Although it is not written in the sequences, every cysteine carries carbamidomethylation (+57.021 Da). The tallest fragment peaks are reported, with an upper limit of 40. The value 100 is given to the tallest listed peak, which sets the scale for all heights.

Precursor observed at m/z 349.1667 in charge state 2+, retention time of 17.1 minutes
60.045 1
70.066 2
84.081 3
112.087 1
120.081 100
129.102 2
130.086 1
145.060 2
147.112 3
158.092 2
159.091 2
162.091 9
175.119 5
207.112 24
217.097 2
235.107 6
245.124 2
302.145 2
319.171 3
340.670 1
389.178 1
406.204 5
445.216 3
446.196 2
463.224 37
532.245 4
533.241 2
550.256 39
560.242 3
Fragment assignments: 175.119 is y1 +R, 319.171 is y3 +GS, 406.204 is y4 +S, 463.224 is y5 +G, 550.256 is y6 +S, 235.107 is b2 +FS, 158.092 is y1-NH3, 245.124 is y2-NH3, 302.145 is y3-NH3, 389.178 is y4-NH3, 445.216 is y5-H2O, 446.196 is y5-NH3, 532.245 is y6-H2O, 217.097 is b2-H2O, 207.112 is a2, 145.060 is SG internal, 60.045 is imm(S), 112.087 is imm(R-NH3), 120.081 is imm(F)
Possible peptides:
1) FSGSGSR, 99%
Modified residues: none; Monoisotopic mass: 696.3191 Da; Precursor error: -0.4 ppm; Share of listed intensity explained: 89%; Cleavages seen: 5 of 6; Stretches of unproven order: G5-S6

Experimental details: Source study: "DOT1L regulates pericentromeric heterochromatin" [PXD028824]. The sample analysed here came from Mus musculus. Protein digestion was performed with trypsin. MS/MS acquired on Q Exactive Plus.